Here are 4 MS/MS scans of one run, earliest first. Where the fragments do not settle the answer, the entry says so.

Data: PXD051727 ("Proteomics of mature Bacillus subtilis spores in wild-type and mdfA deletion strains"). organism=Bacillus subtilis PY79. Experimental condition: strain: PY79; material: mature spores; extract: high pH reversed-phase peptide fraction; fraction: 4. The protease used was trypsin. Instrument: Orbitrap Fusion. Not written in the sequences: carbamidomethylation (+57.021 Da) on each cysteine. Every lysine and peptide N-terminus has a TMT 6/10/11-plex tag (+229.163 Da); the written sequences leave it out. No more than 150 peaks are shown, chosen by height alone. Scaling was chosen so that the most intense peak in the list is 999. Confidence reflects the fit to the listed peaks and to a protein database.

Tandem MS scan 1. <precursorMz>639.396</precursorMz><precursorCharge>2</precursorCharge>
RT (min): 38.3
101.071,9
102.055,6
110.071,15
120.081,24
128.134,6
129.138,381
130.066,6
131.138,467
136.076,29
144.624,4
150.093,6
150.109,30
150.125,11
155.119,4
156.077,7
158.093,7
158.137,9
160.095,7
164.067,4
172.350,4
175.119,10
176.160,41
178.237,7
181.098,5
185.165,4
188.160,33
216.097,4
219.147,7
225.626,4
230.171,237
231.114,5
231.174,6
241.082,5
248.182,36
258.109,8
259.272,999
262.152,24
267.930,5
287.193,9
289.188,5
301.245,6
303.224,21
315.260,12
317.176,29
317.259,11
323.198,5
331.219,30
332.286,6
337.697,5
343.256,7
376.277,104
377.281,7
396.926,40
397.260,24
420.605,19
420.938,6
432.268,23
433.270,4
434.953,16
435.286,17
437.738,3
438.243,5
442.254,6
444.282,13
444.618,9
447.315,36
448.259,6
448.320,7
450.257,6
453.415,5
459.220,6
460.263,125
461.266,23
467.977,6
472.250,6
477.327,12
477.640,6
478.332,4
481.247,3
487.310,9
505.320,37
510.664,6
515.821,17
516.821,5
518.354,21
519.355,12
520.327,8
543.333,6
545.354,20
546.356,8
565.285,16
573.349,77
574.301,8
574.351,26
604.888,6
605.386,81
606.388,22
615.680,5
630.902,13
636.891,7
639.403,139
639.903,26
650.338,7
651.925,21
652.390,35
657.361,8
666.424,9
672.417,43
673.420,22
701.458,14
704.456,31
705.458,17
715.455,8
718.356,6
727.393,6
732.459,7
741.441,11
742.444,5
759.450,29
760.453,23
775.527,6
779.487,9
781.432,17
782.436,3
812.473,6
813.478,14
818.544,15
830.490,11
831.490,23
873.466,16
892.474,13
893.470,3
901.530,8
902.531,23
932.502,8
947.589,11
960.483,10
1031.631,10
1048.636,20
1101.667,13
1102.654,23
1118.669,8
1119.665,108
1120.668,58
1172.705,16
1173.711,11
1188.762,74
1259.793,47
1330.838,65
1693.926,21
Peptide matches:
1. TEIVSAAK picked at isotope +1 - 99%
Peak labels: 131.138 (reporter ion); 129.138 (reporter ion); 230.171 (cleaved tag); 460.263 (b2); 376.277 (y1); 605.386 (y4); 573.349 (b3); 672.417 (b4); 447.315 (y2); 704.456 (y5); 331.219 (b1); 759.450 (b5); 574.351 (b3+i); 461.266 (b2+i); 902.531 (b7+i); 432.268 (a2); 760.453 (b5+i); 831.490 (b6+i); 673.420 (b4+i); 606.388 (y4+i); 303.224 (a1); 518.354 (y3); 545.354 (a3); 705.458 (y5+i); 813.478 (b6-H2O+i); 519.355 (y3+i); 741.441 (b5-H2O); 830.490 (b6); 546.356 (a3+i); 901.530 (b7); 448.320 (y2+i); 377.281 (y1+i); 812.473 (b6-H2O); 442.254 (b2-H2O); 128.134 (reporter ion); 231.174 (cleaved tag+i); 102.055 (Imm-E); 742.444 (b5-H2O+i); 433.270 (a2+i)

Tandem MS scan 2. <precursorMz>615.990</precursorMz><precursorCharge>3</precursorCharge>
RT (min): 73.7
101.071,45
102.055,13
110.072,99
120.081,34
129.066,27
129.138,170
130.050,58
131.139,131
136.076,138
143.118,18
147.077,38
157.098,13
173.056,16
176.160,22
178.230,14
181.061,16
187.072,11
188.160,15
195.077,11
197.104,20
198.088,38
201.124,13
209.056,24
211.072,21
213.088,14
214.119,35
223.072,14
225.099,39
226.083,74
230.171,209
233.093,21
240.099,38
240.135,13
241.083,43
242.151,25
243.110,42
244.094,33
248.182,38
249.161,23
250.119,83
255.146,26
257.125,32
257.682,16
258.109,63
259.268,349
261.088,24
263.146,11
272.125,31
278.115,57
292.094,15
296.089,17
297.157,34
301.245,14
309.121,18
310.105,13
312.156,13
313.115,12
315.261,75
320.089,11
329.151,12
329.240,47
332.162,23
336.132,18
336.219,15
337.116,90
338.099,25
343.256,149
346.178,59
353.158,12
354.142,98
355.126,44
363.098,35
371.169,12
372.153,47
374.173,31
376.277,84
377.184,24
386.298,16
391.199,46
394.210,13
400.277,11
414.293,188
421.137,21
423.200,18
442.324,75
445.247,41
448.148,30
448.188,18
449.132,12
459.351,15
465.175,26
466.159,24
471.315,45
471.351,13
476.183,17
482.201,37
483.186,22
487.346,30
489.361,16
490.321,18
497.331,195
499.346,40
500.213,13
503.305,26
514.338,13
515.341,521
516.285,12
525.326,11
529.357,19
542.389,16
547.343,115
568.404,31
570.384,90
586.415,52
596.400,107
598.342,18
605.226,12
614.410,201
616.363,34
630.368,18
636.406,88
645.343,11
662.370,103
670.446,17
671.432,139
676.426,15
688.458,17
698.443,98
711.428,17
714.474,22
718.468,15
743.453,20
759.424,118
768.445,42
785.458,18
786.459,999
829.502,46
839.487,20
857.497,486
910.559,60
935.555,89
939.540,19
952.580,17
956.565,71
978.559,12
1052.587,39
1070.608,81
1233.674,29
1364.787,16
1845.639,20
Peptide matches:
1. IATVGDAVNYIQNQ[Ammonia-loss]Q - 60%
2. IATVGDAVNYIQNQQ[Ammonia-loss] - 10%
Same sequence; the site is what is uncertain.
Peak labels under the best match: 786.459 (b6); 515.341 (b3); 857.497 (b7); 230.171 (cleaved tag); 497.331 (b3-H2O); 414.293 (b2); 129.138 (reporter ion); 343.256 (b1); 671.432 (b5); 136.076 (Imm-Y); 131.139 (reporter ion); 596.400 (b4-H2O); 354.142 (y3-H2O); 250.119 (internal NY-CO); 1070.608 (b9); 315.261 (a1); 226.083 (internal NQ[Ammonia-loss]); 956.565 (b8); 258.109 (y2); 278.115 (internal NY); 372.153 (y3); 829.502 (a7); 391.199 (internal NYI); 101.071 (Imm-Q); 355.126 (y3-NH3); 241.083 (y2-NH3); 243.110 (internal QN); 768.445 (b6-H2O); 198.088 (internal NQ[Ammonia-loss]-CO); 147.077 (y1); 240.099 (y2-H2O); 482.201 (y4-H2O); 214.119 (internal VN); 244.094 (internal GDA); 272.125 (internal VGD); 487.346 (a3); 1233.674 (b10); 129.066 (y1-H2O); 242.151 (internal IQ); 377.184 (internal VNY); 483.186 (y4-NH3); 839.487 (b7-H2O); 386.298 (a2); 173.056 (internal GD); 201.124 (internal TV); 157.098 (internal VG); 500.213 (y4); 187.072 (internal DA)

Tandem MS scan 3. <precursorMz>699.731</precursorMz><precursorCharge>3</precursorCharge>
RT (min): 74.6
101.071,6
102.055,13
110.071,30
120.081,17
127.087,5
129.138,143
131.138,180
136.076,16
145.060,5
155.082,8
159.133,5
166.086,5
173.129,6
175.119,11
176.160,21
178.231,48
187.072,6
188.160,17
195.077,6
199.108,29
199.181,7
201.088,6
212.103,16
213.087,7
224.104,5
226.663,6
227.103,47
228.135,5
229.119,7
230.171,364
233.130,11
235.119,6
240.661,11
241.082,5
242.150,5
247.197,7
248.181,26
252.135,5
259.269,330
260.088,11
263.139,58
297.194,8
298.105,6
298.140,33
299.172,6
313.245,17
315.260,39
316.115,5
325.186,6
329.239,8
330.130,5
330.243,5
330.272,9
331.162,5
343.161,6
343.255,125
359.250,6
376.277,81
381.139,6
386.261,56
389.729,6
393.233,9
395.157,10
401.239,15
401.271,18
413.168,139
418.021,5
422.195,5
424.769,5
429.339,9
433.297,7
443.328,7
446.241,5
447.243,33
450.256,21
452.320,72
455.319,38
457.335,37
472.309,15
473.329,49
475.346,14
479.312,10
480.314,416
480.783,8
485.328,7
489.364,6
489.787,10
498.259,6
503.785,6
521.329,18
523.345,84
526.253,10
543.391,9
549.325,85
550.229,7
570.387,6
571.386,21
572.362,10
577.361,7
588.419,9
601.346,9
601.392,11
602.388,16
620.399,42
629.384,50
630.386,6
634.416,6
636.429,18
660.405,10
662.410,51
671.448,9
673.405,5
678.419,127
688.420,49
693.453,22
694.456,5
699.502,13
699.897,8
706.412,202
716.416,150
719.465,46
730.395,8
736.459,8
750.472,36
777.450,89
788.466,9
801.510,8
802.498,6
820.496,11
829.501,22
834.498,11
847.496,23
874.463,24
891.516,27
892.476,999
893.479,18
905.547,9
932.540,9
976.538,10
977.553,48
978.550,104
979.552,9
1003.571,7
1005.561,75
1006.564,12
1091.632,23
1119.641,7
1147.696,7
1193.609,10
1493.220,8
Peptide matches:
1. YGVIGQETNGPGGLFK picked at isotope +2 - 75%
2. YGVIGQETN[Deamidated]GPGGLFK picked at isotope +1 - 15%
Deamidation and a 13C precursor both add about 1 Da.
Peak labels under the best match: 230.171 (cleaved tag); 131.138 (reporter ion); 129.138 (reporter ion); 549.325 (b3); 523.345 (y2); 376.277 (y1); 662.410 (b4); 750.472 (y5); 847.496 (b6); 693.453 (y4); 450.256 (b2); 636.429 (y3); 521.329 (a3); 120.081 (Imm-F); 136.076 (Imm-Y); 102.055 (Imm-E); 976.538 (b7); 393.233 (b1); 1119.641 (y9); 359.250 (y1-NH3); 634.416 (a4); 101.071 (Imm-Q); 694.456 (y4+i)

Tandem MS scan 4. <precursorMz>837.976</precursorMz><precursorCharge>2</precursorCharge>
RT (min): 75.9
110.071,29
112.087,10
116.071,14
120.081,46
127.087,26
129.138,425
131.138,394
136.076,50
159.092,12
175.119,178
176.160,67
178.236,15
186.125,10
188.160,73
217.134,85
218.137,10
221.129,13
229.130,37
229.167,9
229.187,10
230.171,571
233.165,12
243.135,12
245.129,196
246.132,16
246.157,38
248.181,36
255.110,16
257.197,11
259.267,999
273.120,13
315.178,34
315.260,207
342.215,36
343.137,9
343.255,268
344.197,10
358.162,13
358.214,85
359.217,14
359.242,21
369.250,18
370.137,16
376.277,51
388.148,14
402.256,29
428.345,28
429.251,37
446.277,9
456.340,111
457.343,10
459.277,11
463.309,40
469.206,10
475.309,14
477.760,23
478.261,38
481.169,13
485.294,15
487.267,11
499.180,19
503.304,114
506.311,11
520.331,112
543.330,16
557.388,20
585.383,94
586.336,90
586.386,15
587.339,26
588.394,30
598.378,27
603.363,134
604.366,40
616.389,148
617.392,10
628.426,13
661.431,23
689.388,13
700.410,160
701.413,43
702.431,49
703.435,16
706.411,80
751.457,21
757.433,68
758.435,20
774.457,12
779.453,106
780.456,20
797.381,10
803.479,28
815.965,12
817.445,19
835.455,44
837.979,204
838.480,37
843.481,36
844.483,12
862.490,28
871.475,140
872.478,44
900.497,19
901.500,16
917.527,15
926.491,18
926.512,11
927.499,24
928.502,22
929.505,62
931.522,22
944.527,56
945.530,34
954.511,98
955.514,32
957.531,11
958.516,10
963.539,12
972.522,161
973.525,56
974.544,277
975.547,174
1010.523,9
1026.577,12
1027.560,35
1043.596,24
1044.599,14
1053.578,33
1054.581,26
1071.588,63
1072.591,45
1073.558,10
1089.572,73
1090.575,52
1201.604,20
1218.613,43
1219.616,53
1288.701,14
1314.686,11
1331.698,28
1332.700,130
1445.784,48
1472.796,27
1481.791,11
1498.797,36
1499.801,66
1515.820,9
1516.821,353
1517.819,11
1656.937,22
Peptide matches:
1. LLEDGNTVPFIAR picked at isotope +1 - 99%
Peak labels: 230.171 (cleaved tag); 129.138 (reporter ion); 131.138 (reporter ion); 974.544 (y9); 343.255 (b1); 315.260 (a1); 175.119 (y1); 975.547 (y9+i); 972.522 (b7); 700.410 (b4); 871.475 (b6); 603.363 (y5); 1332.700 (y12+i); 456.340 (b2); 954.511 (b7-H2O); 585.383 (b3); 586.336 (y5-NH3); 358.214 (internal PFI); 1089.572 (y10); 757.433 (b5); 1071.588 (b8); 973.525 (b7+i); 944.527 (a7); 1219.616 (y11+i); 1090.575 (y10+i); 702.431 (y6); 120.081 (Imm-F); 1072.591 (b8+i); 872.478 (b6+i); 1218.613 (y11); 701.413 (b4+i); 604.366 (y5+i); 246.157 (y2); 429.251 (internal PFIA); 229.130 (y2-NH3); 843.481 (a6); 342.215 (y3-NH3); 945.530 (a7+i); 1053.578 (b8-H2O); 955.514 (b7-H2O+i); 803.479 (y7); 428.345 (a2); 1331.698 (y12); 1054.581 (b8-H2O+i); 587.339 (y5-NH3+i); 1043.596 (a8); 359.242 (y3); 557.388 (a3); 758.435 (b5+i); 900.497 (y8-NH3); 255.110 (internal GNT-H2O); 901.500 (y8-NH3+i); 703.435 (y6+i); 586.386 (b3+i); 917.527 (y8); 1044.599 (a8+i); 359.217 (internal PFI+i); 388.148 (internal DGNT); 273.120 (internal GNT); 358.162 (internal LED); 844.483 (a6+i); 506.311 (y4); 112.087 (Imm-R-NH3); 457.343 (b2+i); 344.197 (internal VPF)